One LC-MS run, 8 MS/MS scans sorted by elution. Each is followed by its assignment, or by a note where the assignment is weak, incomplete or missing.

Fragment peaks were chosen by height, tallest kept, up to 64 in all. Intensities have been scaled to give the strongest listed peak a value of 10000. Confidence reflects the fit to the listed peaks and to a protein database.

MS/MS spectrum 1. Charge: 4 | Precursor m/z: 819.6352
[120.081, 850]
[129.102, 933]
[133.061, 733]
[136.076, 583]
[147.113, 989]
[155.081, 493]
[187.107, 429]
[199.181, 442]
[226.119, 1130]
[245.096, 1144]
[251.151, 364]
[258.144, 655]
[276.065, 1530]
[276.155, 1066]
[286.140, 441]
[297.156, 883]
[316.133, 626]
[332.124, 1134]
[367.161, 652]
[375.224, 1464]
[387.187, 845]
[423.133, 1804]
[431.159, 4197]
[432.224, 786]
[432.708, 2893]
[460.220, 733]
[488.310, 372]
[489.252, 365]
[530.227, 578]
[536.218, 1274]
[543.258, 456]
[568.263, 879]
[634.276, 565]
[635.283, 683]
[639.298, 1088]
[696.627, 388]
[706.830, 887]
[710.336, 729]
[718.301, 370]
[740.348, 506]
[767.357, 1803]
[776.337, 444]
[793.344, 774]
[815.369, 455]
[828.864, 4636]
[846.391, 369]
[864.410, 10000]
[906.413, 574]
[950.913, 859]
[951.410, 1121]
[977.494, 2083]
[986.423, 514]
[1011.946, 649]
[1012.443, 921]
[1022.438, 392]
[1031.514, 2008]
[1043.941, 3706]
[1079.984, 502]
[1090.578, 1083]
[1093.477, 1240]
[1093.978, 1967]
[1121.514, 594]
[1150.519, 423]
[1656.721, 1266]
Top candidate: DC[Carbamidomethyl]FIVYQGHHGDVGAPM[Oxidation]ADVILPGAAYT[Formyl]EK, moderate or DC[Carbamidomethyl]FIVYQGHHGDVGAP[Oxidation]MADVILPGAAYT[Formyl]EK, very weak
Peak annotations for the leading candidate:
[120.081, 850] <imm(F)>
[129.102, 933] <y(1)-H2O>
[133.061, 733] <?>
[136.076, 583] <imm(Y)>
[147.113, 989] <y(1)>
[155.081, 493] <PG internal>
[187.107, 429] <?>
[199.181, 442] <?>
[226.119, 1130] <GAP internal>
[245.096, 1144] <PM[Oxidation] internal>
[251.151, 364] <?>
[258.144, 655] <y(2)-H2O>
[276.065, 1530] <b(2)>
[276.155, 1066] <y(2)>
[286.140, 441] <ADV internal>
[297.156, 883] <PGAA internal>
[316.133, 626] <APM[Oxidation] internal>
[332.124, 1134] <?>
[367.161, 652] <?>
[375.224, 1464] <?>
[387.187, 845] <y(3)-H2O>
[423.133, 1804] <b(3)>
[431.159, 4197] <PM[Oxidation]AD internal>
[432.224, 786] <?>
[432.708, 2893] <y(8)++>
[460.220, 733] <PGAAY internal>
[488.310, 372] <?>
[489.252, 365] <y(9)++>
[530.227, 578] <PM[Oxidation]ADV internal>
[536.218, 1274] <b(4)>
[543.258, 456] <?>
[568.263, 879] <y(4)>
[634.276, 565] <b(17)+++>
[635.283, 683] <b(5)>
[639.298, 1088] <y(5)>
[696.627, 388] <?>
[706.830, 887] <?>
[710.336, 729] <y(6)>
[718.301, 370] <?>
[740.348, 506] <?>
[767.357, 1803] <y(7)>
[776.337, 444] <?>
[793.344, 774] <b(14)++>
[815.369, 455] <parent-NH3++++>
[828.864, 4636] <b(15)++>
[846.391, 369] <y(8)-H2O>
[864.410, 10000] <y(8)>
[906.413, 574] <?>
[950.913, 859] <b(17)++>
[951.410, 1121] <b(17)++ M+1>
[977.494, 2083] <y(9)>
[986.423, 514] <b(18)++>
[1011.946, 649] <?>
[1012.443, 921] <?>
[1022.438, 392] <?>
[1031.514, 2008] <?>
[1043.941, 3706] <b(19)++>
[1079.984, 502] <?>
[1090.578, 1083] <y(10)>
[1093.477, 1240] <b(20)++>
[1093.978, 1967] <b(20)++ M+1>
[1121.514, 594] <?>
[1150.519, 423] <?>
[1656.721, 1266] <b(15)>

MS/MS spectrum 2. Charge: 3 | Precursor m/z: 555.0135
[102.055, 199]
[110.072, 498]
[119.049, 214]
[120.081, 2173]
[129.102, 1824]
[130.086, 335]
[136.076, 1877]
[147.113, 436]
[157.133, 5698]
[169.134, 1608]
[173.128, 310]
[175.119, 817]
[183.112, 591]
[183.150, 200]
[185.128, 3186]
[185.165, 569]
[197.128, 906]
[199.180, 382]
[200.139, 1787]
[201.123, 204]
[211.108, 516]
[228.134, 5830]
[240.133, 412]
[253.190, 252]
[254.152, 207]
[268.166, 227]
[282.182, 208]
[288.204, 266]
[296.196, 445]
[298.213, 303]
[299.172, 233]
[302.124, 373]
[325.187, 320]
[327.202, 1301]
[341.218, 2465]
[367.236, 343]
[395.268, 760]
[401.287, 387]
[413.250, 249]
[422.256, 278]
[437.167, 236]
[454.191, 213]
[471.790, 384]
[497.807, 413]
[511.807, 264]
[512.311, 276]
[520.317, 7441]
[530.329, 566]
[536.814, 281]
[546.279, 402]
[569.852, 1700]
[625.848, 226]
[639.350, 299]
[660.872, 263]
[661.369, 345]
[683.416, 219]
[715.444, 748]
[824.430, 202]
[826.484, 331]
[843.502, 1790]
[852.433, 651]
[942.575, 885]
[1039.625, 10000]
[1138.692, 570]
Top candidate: ALLNLVPVQK[Carbamidomethyl]ELLR, moderate
Peak annotations:
[102.055, 199] <imm(E)>
[110.072, 498] <?>
[119.049, 214] <?>
[120.081, 2173] <?>
[129.102, 1824] <?>
[130.086, 335] <?>
[136.076, 1877] <?>
[147.113, 436] <?>
[157.133, 5698] <a(2)>
[169.134, 1608] <VP-CO internal>
[173.128, 310] <?>
[175.119, 817] <y(1)>
[183.112, 591] <?>
[183.150, 200] <?>
[185.128, 3186] <b(2)>
[185.165, 569] <?>
[197.128, 906] <VP internal>
[199.180, 382] <?>
[200.139, 1787] <LN-CO internal>
[201.123, 204] <?>
[211.108, 516] <?>
[228.134, 5830] <LN internal>
[240.133, 412] <?>
[253.190, 252] <?>
[254.152, 207] <?>
[268.166, 227] <?>
[282.182, 208] <?>
[288.204, 266] <y(2)>
[296.196, 445] <VPV internal>
[298.213, 303] <b(3)>
[299.172, 233] <?>
[302.124, 373] <?>
[325.187, 320] <PVQ internal>
[327.202, 1301] <NLV internal>
[341.218, 2465] <LLN internal>
[367.236, 343] <?>
[395.268, 760] <?>
[401.287, 387] <y(3)>
[413.250, 249] <y(6)-H2O++>
[422.256, 278] <y(6)++>
[437.167, 236] <?>
[454.191, 213] <?>
[471.790, 384] <y(7)++>
[497.807, 413] <?>
[511.807, 264] <y(8)-NH3++>
[512.311, 276] <y(8)-NH3++ M+1>
[520.317, 7441] <y(8)++>
[530.329, 566] <y(4)>
[536.814, 281] <?>
[546.279, 402] <?>
[569.852, 1700] <y(9)++>
[625.848, 226] <?>
[639.350, 299] <PVQK[Carbamidomethyl]E internal>
[660.872, 263] <?>
[661.369, 345] <?>
[683.416, 219] <y(11)++>
[715.444, 748] <y(5)>
[824.430, 202] <?>
[826.484, 331] <y(6)-NH3>
[843.502, 1790] <y(6)>
[852.433, 651] <?>
[942.575, 885] <y(7)>
[1039.625, 10000] <y(8)>
[1138.692, 570] <y(9)>

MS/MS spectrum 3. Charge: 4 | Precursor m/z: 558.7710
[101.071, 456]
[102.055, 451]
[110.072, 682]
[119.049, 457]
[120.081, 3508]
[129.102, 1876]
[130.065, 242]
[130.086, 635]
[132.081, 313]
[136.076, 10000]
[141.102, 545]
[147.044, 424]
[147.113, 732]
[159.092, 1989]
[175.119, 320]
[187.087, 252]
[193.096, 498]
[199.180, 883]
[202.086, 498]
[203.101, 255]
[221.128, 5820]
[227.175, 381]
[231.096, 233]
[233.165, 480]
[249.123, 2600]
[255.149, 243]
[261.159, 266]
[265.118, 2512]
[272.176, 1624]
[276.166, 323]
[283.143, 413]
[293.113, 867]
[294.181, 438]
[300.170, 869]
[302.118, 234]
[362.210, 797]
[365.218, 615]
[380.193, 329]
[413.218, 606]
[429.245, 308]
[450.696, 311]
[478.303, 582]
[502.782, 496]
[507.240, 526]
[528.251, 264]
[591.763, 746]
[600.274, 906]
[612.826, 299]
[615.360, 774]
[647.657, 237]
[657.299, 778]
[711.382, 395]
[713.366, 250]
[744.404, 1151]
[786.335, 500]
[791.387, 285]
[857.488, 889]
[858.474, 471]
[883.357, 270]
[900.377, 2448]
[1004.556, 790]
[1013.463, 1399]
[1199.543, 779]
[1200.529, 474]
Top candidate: YETEKNN[Deamidated]GAGYFLEHLAFK, moderate or YETEKN[Deamidated]NGAGYFLEHLAFK, very weak
Peak annotations for the leading candidate:
[101.071, 456] <?>
[102.055, 451] <imm(E)>
[110.072, 682] <imm(H)>
[119.049, 457] <?>
[120.081, 3508] <imm(F)>
[129.102, 1876] <y(1)-H2O>
[130.065, 242] <?>
[130.086, 635] <y(1)-NH3>
[132.081, 313] <?>
[136.076, 10000] <imm(Y)>
[141.102, 545] <?>
[147.044, 424] <?>
[147.113, 732] <y(1)>
[159.092, 1989] <?>
[175.119, 320] <?>
[187.087, 252] <?>
[193.096, 498] <?>
[199.180, 883] <?>
[202.086, 498] <?>
[203.101, 255] <ET-CO internal>
[221.128, 5820] <?>
[227.175, 381] <?>
[231.096, 233] <ET internal>
[233.165, 480] <FL-CO internal>
[249.123, 2600] <?>
[255.149, 243] <?>
[261.159, 266] <FL internal>
[265.118, 2512] <a(2)>
[272.176, 1624] <?>
[276.166, 323] <?>
[283.143, 413] <?>
[293.113, 867] <b(2)>
[294.181, 438] <y(2)>
[300.170, 869] <?>
[302.118, 234] <?>
[362.210, 797] <?>
[365.218, 615] <y(3)>
[380.193, 329] <LEH internal>
[413.218, 606] <?>
[429.245, 308] <y(7)++>
[450.696, 311] <?>
[478.303, 582] <y(4)>
[502.782, 496] <y(8)++>
[507.240, 526] <?>
[528.251, 264] <?>
[591.763, 746] <?>
[600.274, 906] <?>
[612.826, 299] <y(10)++>
[615.360, 774] <y(5)>
[647.657, 237] <?>
[657.299, 778] <?>
[711.382, 395] <?>
[713.366, 250] <?>
[744.404, 1151] <y(6)>
[786.335, 500] <?>
[791.387, 285] <y(14)++>
[857.488, 889] <y(7)>
[858.474, 471] <?>
[883.357, 270] <?>
[900.377, 2448] <?>
[1004.556, 790] <y(8)>
[1013.463, 1399] <?>
[1199.543, 779] <?>
[1200.529, 474] <?>

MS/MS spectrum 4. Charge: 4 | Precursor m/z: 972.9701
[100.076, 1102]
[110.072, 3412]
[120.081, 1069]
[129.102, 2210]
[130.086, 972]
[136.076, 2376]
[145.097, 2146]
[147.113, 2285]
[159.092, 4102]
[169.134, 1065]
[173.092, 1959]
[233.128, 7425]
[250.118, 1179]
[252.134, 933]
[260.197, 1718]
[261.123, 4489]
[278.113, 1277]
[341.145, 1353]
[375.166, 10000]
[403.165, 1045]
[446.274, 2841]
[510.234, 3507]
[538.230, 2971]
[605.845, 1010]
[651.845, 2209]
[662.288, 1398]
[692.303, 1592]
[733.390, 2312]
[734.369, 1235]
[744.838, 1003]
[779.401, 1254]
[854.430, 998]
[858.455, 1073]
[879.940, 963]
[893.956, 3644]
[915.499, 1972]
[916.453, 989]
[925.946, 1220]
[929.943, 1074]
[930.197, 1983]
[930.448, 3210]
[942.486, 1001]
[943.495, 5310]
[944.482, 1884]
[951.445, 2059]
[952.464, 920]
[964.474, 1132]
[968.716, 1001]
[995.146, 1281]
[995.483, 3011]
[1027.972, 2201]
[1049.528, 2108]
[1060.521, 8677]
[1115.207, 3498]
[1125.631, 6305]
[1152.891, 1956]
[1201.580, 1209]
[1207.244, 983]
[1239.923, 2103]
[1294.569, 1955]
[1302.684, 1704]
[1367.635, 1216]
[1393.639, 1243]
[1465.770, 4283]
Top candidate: ATPYNYPVPVRDDGN[Deamidated]MPDVPSHPQDPLGPSLDWLK, weak or ATPYNYPVPVRDDGNMPDVPSHPQDPLGPSLDWLK selected as M+1, very weak or ATPYN[Deamidated]YPVPVRDDGNMPDVPSHPQDPLGPSLDWLK, very weak
Peak annotations for the leading candidate:
[100.076, 1102] <?>
[110.072, 3412] <imm(H)>
[120.081, 1069] <?>
[129.102, 2210] <y(1)-H2O>
[130.086, 972] <y(1)-NH3>
[136.076, 2376] <imm(Y)>
[145.097, 2146] <a(2)>
[147.113, 2285] <y(1)>
[159.092, 4102] <imm(W)>
[169.134, 1065] <?>
[173.092, 1959] <b(2)>
[233.128, 7425] <PY-CO internal>
[250.118, 1179] <YN-CO internal>
[252.134, 933] <b(3)-H2O>
[260.197, 1718] <y(2)>
[261.123, 4489] <PY internal>
[278.113, 1277] <YN internal>
[341.145, 1353] <PQD internal>
[375.166, 10000] <PYN internal>
[403.165, 1045] <?>
[446.274, 2841] <y(3)>
[510.234, 3507] <?>
[538.230, 2971] <PYNY internal>
[605.845, 1010] <?>
[651.845, 2209] <?>
[662.288, 1398] <PSHPQD internal>
[692.303, 1592] <b(6)-H2O>
[733.390, 2312] <y(13)++>
[734.369, 1235] <?>
[744.838, 1003] <?>
[779.401, 1254] <?>
[854.430, 998] <?>
[858.455, 1073] <?>
[879.940, 963] <?>
[893.956, 3644] <y(16)++>
[915.499, 1972] <y(8)>
[916.453, 989] <?>
[925.946, 1220] <?>
[929.943, 1074] <y(33)++++>
[930.197, 1983] <y(33)++++ M+1>
[930.448, 3210] <y(33)++++ M+2>
[942.486, 1001] <?>
[943.495, 5310] <y(17)++>
[944.482, 1884] <?>
[951.445, 2059] <?>
[952.464, 920] <?>
[964.474, 1132] <?>
[968.716, 1001] <parent-NH3++++>
[995.146, 1281] <y(27)+++>
[995.483, 3011] <y(27)+++ M+1>
[1027.972, 2201] <?>
[1049.528, 2108] <y(19)++>
[1060.521, 8677] <y(29)+++>
[1115.207, 3498] <?>
[1125.631, 6305] <y(10)>
[1152.891, 1956] <y(31)+++>
[1201.580, 1209] <?>
[1207.244, 983] <y(32)+++>
[1239.923, 2103] <?>
[1294.569, 1955] <?>
[1302.684, 1704] <?>
[1367.635, 1216] <?>
[1393.639, 1243] <?>
[1465.770, 4283] <y(13)>

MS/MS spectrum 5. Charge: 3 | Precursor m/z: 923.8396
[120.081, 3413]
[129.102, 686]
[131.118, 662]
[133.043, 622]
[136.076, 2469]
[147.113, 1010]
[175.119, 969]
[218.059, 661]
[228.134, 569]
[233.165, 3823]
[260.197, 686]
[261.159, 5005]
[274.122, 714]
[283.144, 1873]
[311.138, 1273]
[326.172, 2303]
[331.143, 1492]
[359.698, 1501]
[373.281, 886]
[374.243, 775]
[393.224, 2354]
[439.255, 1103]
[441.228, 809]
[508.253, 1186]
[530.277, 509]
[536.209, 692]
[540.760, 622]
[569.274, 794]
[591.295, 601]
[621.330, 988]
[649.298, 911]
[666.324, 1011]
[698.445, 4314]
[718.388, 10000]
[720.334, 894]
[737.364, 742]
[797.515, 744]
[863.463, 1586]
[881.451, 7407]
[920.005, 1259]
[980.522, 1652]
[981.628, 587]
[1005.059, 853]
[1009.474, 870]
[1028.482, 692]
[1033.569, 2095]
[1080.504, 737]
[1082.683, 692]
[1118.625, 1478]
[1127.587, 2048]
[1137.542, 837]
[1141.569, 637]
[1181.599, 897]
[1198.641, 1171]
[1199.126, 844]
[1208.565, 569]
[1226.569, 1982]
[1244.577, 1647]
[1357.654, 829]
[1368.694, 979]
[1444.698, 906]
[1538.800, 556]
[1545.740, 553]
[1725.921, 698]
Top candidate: FLLC[Carbamidomethyl]GLGGIISC[Carbamidomethyl]GTTHTALVPLDLIK, very strong
Modified residues: carbamidomethylation on C4 and carbamidomethylation on C12 | Molecular formula: C125H209N31O35S2 | Peptide ends: one end was not made by the enzyme
Peak annotations:
[120.081, 3413] <imm(F)>
[129.102, 686] <y(1)-H2O>
[131.118, 662] <?>
[133.043, 622] <imm(C(cam))>
[136.076, 2469] <?>
[147.113, 1010] <y(1)>
[175.119, 969] <?>
[218.059, 661] <?>
[228.134, 569] <GLG internal>
[233.165, 3823] <a(2)>
[260.197, 686] <y(2)>
[261.159, 5005] <b(2)>
[274.122, 714] <?>
[283.144, 1873] <?>
[311.138, 1273] <?>
[326.172, 2303] <PLD internal>
[331.143, 1492] <LC[Carbamidomethyl]G internal>
[359.698, 1501] <?>
[373.281, 886] <y(3)>
[374.243, 775] <b(3)>
[393.224, 2354] <?>
[439.255, 1103] <PLDL internal>
[441.228, 809] <?>
[508.253, 1186] <?>
[530.277, 509] <?>
[536.209, 692] <?>
[540.760, 622] <?>
[569.274, 794] <?>
[591.295, 601] <b(5)>
[621.330, 988] <?>
[649.298, 911] <?>
[666.324, 1011] <?>
[698.445, 4314] <y(6)>
[718.388, 10000] <?>
[720.334, 894] <?>
[737.364, 742] <?>
[797.515, 744] <y(7)>
[863.463, 1586] <y(16)++>
[881.451, 7407] <?>
[920.005, 1259] <y(17)++>
[980.522, 1652] <?>
[981.628, 587] <y(9)>
[1005.059, 853] <y(19)++>
[1009.474, 870] <?>
[1028.482, 692] <?>
[1033.569, 2095] <y(20)++>
[1080.504, 737] <?>
[1082.683, 692] <y(10)>
[1118.625, 1478] <y(22)++>
[1127.587, 2048] <?>
[1137.542, 837] <?>
[1141.569, 637] <?>
[1181.599, 897] <?>
[1198.641, 1171] <y(23)++>
[1199.126, 844] <b(23)++>
[1208.565, 569] <?>
[1226.569, 1982] <?>
[1244.577, 1647] <?>
[1357.654, 829] <?>
[1368.694, 979] <?>
[1444.698, 906] <?>
[1538.800, 556] <?>
[1545.740, 553] <?>
[1725.921, 698] <y(16)>

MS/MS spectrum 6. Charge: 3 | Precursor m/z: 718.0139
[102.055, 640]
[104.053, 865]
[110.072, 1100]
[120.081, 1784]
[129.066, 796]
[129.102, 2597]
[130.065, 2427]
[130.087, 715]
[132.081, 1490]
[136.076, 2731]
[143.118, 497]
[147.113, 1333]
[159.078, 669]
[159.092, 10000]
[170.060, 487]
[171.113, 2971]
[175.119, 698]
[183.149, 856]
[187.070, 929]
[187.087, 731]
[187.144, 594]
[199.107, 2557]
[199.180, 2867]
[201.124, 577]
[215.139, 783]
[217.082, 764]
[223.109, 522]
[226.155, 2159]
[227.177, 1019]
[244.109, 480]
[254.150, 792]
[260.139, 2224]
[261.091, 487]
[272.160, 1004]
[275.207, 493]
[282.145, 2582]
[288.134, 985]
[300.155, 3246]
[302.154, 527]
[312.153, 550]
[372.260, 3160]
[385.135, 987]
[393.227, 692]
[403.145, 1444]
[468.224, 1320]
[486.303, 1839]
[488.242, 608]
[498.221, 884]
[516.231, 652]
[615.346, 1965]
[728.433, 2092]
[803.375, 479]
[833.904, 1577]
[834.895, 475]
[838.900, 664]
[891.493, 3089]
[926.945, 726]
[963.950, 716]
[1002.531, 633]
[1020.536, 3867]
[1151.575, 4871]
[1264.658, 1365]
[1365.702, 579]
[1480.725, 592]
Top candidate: [Formyl]-GITWGEDTLMEYLENPKK, moderate or GIT[Formyl]WGEDTLMEYLENPKK, very weak
Peak annotations for the leading candidate:
[102.055, 640] <imm(E)>
[104.053, 865] <imm(M)>
[110.072, 1100] <?>
[120.081, 1784] <?>
[129.066, 796] <?>
[129.102, 2597] <y(1)-H2O>
[130.065, 2427] <?>
[130.087, 715] <y(1)-NH3>
[132.081, 1490] <?>
[136.076, 2731] <imm(Y)>
[143.118, 497] <?>
[147.113, 1333] <y(1)>
[159.078, 669] <GE-CO internal>
[159.092, 10000] <imm(W)>
[170.060, 487] <?>
[171.113, 2971] <a(2)>
[175.119, 698] <?>
[183.149, 856] <?>
[187.070, 929] <GE internal>
[187.087, 731] <?>
[187.144, 594] <IT-CO internal>
[199.107, 2557] <b(2)>
[199.180, 2867] <?>
[201.124, 577] <?>
[215.139, 783] <IT internal>
[217.082, 764] <DT internal>
[223.109, 522] <?>
[226.155, 2159] <PK internal>
[227.177, 1019] <?>
[244.109, 480] <WG internal>
[254.150, 792] <?>
[260.139, 2224] <TW-CO internal>
[261.091, 487] <ME internal>
[272.160, 1004] <a(3)>
[275.207, 493] <y(2)>
[282.145, 2582] <b(3)-H2O>
[288.134, 985] <TW internal>
[300.155, 3246] <b(3)>
[302.154, 527] <?>
[312.153, 550] <?>
[372.260, 3160] <y(3)>
[385.135, 987] <?>
[393.227, 692] <?>
[403.145, 1444] <GEDT internal>
[468.224, 1320] <b(4)-H2O>
[486.303, 1839] <y(4)>
[488.242, 608] <?>
[498.221, 884] <?>
[516.231, 652] <?>
[615.346, 1965] <y(5)>
[728.433, 2092] <y(6)>
[803.375, 479] <?>
[833.904, 1577] <y(14)++>
[834.895, 475] <?>
[838.900, 664] <?>
[891.493, 3089] <y(7)>
[926.945, 726] <y(15)++>
[963.950, 716] <?>
[1002.531, 633] <y(8)-H2O>
[1020.536, 3867] <y(8)>
[1151.575, 4871] <y(9)>
[1264.658, 1365] <y(10)>
[1365.702, 579] <y(11)>
[1480.725, 592] <y(12)>

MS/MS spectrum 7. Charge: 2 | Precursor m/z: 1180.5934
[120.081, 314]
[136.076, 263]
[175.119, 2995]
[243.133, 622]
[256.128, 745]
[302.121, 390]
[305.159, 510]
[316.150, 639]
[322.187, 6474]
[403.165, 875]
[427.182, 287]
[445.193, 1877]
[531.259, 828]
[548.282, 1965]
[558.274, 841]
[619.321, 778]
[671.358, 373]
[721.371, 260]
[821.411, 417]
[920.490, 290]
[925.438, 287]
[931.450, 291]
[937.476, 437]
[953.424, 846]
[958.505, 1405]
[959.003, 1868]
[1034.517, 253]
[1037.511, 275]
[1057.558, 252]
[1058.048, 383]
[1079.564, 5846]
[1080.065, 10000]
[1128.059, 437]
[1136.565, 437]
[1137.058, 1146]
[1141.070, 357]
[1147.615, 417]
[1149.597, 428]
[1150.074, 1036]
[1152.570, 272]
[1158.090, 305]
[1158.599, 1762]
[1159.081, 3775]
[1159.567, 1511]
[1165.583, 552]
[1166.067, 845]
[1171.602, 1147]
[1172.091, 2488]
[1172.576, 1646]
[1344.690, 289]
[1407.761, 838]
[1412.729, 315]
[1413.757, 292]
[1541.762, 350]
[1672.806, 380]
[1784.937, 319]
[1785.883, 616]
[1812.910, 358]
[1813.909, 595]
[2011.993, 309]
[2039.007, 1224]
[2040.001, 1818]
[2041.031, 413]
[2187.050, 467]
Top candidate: SDIEILMEFLLNVTTAPEFR with a sodium ion in place of a proton (+21.982 Da) (unlocalised), strong
Peak annotations:
[120.081, 314] <imm(F)>
[136.076, 263] <?>
[175.119, 2995] <y(1)>
[243.133, 622] <IE internal>
[256.128, 745] <?>
[302.121, 390] <?>
[305.159, 510] <y(2)-NH3>
[316.150, 639] <b(3)>
[322.187, 6474] <y(2)>
[403.165, 875] <?>
[427.182, 287] <b(4)-H2O>
[445.193, 1877] <b(4)>
[531.259, 828] <y(4)-NH3>
[548.282, 1965] <y(4)>
[558.274, 841] <b(5)>
[619.321, 778] <y(5)>
[671.358, 373] <b(6)>
[721.371, 260] <?>
[821.411, 417] <y(7)>
[920.490, 290] <y(8)>
[925.438, 287] <?>
[931.450, 291] <?>
[937.476, 437] <?>
[953.424, 846] <b(8)>
[958.505, 1405] <y(16)++>
[959.003, 1868] <y(16)++ M+1>
[1034.517, 253] <y(9)>
[1037.511, 275] <?>
[1057.558, 252] <?>
[1058.048, 383] <?>
[1079.564, 5846] <y(18)++>
[1080.065, 10000] <y(18)++ M+1>
[1128.059, 437] <y(19)-H2O++>
[1136.565, 437] <?>
[1137.058, 1146] <y(19)++>
[1141.070, 357] <?>
[1147.615, 417] <y(10)>
[1149.597, 428] <?>
[1150.074, 1036] <?>
[1152.570, 272] <?>
[1158.090, 305] <?>
[1158.599, 1762] <?>
[1159.081, 3775] <?>
[1159.567, 1511] <?>
[1165.583, 552] <?>
[1166.067, 845] <?>
[1171.602, 1147] <parent-H2O++>
[1172.091, 2488] <parent-NH3++>
[1172.576, 1646] <?>
[1344.690, 289] <?>
[1407.761, 838] <y(12)>
[1412.729, 315] <?>
[1413.757, 292] <?>
[1541.762, 350] <y(13)-NH3>
[1672.806, 380] <y(14)-NH3>
[1784.937, 319] <?>
[1785.883, 616] <y(15)-NH3>
[1812.910, 358] <b(16)>
[1813.909, 595] <b(16) M+1>
[2011.993, 309] <?>
[2039.007, 1224] <b(18)>
[2040.001, 1818] <b(18) M+1>
[2041.031, 413] <?>
[2187.050, 467] <?>

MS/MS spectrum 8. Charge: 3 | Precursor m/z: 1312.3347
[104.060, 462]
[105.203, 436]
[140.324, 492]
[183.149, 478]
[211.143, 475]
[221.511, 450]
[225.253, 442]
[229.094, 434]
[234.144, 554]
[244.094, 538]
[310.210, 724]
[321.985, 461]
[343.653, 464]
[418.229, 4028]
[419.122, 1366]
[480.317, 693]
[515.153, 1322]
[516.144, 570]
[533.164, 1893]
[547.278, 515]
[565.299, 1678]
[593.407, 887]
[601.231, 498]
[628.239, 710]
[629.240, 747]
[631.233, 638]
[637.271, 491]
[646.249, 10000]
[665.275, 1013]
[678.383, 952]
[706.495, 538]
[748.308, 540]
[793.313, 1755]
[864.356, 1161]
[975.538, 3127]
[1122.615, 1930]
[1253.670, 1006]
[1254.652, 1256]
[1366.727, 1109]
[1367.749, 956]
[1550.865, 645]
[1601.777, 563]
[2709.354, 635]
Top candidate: [Formyl]-M[Oxidation]NENLFASFITPTMMGFPIVVAIIMFPSILFPSSK, weak
Peak annotations:
[104.060, 462] <?>
[105.203, 436] <?>
[140.324, 492] <?>
[183.149, 478] <PI-CO internal>
[211.143, 475] <PI internal>
[221.511, 450] <?>
[225.253, 442] <?>
[229.094, 434] <?>
[234.144, 554] <y(2)>
[244.094, 538] <NE internal>
[310.210, 724] <PIV internal>
[321.985, 461] <?>
[343.653, 464] <?>
[418.229, 4028] <y(4)>
[419.122, 1366] <b(3)>
[480.317, 693] <PIVVA internal>
[515.153, 1322] <b(4)-H2O>
[516.144, 570] <b(4)-NH3>
[533.164, 1893] <b(4)>
[547.278, 515] <y(5)-H2O>
[565.299, 1678] <y(5)>
[593.407, 887] <?>
[601.231, 498] <?>
[628.239, 710] <b(5)-H2O>
[629.240, 747] <?>
[631.233, 638] <?>
[637.271, 491] <?>
[646.249, 10000] <b(5)>
[665.275, 1013] <PTMMGF internal>
[678.383, 952] <y(6)>
[706.495, 538] <?>
[748.308, 540] <?>
[793.313, 1755] <b(6)>
[864.356, 1161] <b(7)>
[975.538, 3127] <y(9)>
[1122.615, 1930] <y(10)>
[1253.670, 1006] <y(11)>
[1254.652, 1256] <?>
[1366.727, 1109] <y(12)>
[1367.749, 956] <?>
[1550.865, 645] <y(14)>
[1601.777, 563] <?>
[2709.354, 635] <?>

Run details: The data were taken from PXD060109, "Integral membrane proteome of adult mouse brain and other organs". This one is from Mus musculus. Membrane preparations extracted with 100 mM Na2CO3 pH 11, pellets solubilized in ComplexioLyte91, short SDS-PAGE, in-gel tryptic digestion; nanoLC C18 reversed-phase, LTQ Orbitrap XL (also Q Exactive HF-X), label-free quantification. enzyme=trypsin.